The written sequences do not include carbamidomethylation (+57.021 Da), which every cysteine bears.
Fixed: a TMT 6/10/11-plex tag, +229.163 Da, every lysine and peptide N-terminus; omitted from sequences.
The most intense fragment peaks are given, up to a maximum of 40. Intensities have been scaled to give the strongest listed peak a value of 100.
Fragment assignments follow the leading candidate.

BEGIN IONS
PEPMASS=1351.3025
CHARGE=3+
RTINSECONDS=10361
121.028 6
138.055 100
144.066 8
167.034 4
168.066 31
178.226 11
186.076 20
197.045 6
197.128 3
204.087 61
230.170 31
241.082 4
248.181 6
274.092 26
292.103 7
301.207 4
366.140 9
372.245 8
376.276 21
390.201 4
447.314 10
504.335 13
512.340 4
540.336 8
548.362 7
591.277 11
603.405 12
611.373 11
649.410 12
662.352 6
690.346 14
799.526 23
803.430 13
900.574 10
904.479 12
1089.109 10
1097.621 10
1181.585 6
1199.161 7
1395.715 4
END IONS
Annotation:
* 376.28 = y1
* 504.34 = y2
* 603.41 = y3
* 799.53 = y5
* 900.57 = y6
* 390.20 = b1
* 591.28 = b3
* 690.35 = b4
* 803.43 = b5
* 904.48 = b6
* 1181.59 = b8
* 1395.72 = b10
* 662.35 = a4
* 138.06 = HexNAc fragment oxonium
* 144.07 = HexNAc fragment oxonium
* 168.07 = HexNAc-2H2O oxonium
* 186.08 = HexNAc-H2O oxonium
* 204.09 = HexNAc oxonium
* 366.14 = HexHexNAc oxonium
* 1097.62 = Y0++
* 1199.16 = Y1++
* 197.13 = int PV
* 230.17 = intact tag
Best candidate: CNSVLTYNLTPVVQK, glycosylated (about 1858 Da of glycan, composition uncertain)
Confidence: 90%

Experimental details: Sample origin: Mus musculus. Proteolysis was carried out with trypsin. Peptides were fragmented with HCD and the spectra were recorded on Orbitrap Fusion Lumos.